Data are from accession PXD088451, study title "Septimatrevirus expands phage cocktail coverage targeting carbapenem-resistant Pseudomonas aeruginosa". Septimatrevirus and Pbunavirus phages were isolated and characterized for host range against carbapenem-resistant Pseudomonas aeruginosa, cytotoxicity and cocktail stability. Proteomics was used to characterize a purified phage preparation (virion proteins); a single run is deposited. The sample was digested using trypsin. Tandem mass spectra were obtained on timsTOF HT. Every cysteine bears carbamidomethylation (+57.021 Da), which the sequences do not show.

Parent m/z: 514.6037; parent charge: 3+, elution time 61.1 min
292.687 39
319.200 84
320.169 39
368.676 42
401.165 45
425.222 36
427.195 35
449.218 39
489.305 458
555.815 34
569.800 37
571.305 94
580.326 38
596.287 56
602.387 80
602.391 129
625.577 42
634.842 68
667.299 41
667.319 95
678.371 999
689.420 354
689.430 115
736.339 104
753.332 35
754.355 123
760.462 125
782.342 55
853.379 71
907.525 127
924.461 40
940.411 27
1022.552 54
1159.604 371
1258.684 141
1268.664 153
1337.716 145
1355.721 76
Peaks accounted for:
319.20  y3 +TAK
489.31  y5 +GL
602.39  y6 +L
689.42  y7 +S
760.46  y8 +A
907.53  y9 +F
1022.55  y10 +D
1159.60  y11 +H
1258.68  y12 +V
1355.72  y13 +P
678.37  y13++
782.34  b7
853.38  b8 +A
427.20  b8++
940.41  b9 +S
292.69  y6-H2O++
571.31  y11-H2O++
1337.72  y13-H2O
754.36  a7
449.22  internal PVHD
596.29  internal PVHDF
667.32  internal PVHDFA
Candidates:
1) GEPVHDFASLGLTAK (confidence 0.99)
Mods: none
Monoisotopic mass: 1540.7886 Da
Error: +0.5 ppm
Share of listed intensity explained: 79%
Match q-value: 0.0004
Neutral mass: 1540.789 Da
Cleavage: one end was not made by the enzyme
Order not fixed by the main ion series: G1-E2, G11-L12, T13-K15